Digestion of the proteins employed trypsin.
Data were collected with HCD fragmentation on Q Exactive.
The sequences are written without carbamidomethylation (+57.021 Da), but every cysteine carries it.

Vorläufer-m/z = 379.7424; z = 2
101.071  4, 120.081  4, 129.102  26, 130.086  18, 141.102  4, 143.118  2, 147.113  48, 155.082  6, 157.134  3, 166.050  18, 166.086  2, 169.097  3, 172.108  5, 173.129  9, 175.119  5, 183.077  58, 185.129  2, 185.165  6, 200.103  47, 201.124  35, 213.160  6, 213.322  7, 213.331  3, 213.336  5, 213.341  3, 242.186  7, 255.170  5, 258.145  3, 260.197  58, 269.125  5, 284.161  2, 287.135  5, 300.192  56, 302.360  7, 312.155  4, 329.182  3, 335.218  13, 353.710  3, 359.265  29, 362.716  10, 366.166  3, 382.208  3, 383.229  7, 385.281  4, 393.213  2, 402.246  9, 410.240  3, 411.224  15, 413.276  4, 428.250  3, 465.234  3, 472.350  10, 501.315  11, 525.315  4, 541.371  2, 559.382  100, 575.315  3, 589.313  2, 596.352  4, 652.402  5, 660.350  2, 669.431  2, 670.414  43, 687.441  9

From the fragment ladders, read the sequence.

The neutral mass is 757.470 Da for the 2+ precursor at m/z 379.7424.

y-ion series, C-terminus onward, starting at 19.018 (water plus a proton):
y1 147.113: +128.095 = K
y2 260.197: +113.084 = L/I
y3 359.265: +99.068 = V
y4 472.350: +113.085 = L/I
y5 559.382: +87.032 = S
y6 687.441: +128.059 = Q
Gap between the last y ion and the whole peptide (MH+): 71.04 = A

Here is the b series, read from the N-terminus and starting from a proton (1.007):
b2 200.103: +199.096 = a mass that would fit A + Q
b3 287.135: +87.032 = S

The peptide comes out as AQSIVIK, calculated mass 757.470 Da. Note that the steps do not separate L from I.

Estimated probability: 0.99
Explained peaks:
  101.071 immonium Q
  129.102 y1-H2O
  130.086 y1-NH3
  147.113 y1
  172.108 a2
  173.129 int(SI-CO)
  183.077 b2-NH3
  185.165 int(IV-CO)
  200.103 b2
  201.124 int(SI)
  213.160 int(IV)
  242.186 y2-H2O
  260.197 y2
  269.125 b3-H2O
  287.135 b3
  300.192 int(SIV)
  329.182 int(QSI)
  335.218 y6-H2O^2
  359.265 y3
  382.208 b4-H2O
  413.276 int(SIVI)
  428.250 int(QSIV)
  472.350 y4
  541.371 y5-H2O
  559.382 y5
  669.431 y6-H2O
  670.414 y6-NH3
  687.441 y6